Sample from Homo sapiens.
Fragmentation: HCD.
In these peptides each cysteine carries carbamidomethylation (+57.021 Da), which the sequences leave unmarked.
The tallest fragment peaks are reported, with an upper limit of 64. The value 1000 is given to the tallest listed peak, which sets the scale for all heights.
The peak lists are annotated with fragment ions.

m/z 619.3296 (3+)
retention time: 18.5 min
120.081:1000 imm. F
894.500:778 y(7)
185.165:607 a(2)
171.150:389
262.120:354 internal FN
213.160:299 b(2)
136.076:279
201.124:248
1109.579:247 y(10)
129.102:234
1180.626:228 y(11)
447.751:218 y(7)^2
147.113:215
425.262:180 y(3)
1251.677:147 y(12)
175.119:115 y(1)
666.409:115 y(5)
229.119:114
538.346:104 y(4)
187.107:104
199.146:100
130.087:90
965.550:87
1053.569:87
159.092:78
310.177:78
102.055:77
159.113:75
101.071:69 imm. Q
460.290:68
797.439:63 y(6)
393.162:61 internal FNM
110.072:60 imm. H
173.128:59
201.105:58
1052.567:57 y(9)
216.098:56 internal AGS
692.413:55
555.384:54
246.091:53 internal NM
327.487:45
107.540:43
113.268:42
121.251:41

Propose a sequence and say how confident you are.
IVFNMAAGSAPMQLHLR [0.99]

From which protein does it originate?
Apolipoprotein M (APOM, O95445), residues 69 to 85.

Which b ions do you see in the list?
b2.

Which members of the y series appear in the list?
y1, y3, y4, y5, y6, y7, y9, y10, y11 and y12.

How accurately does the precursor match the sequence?
Theoretical m/z = 619.3272, thus error = +3.9 ppm.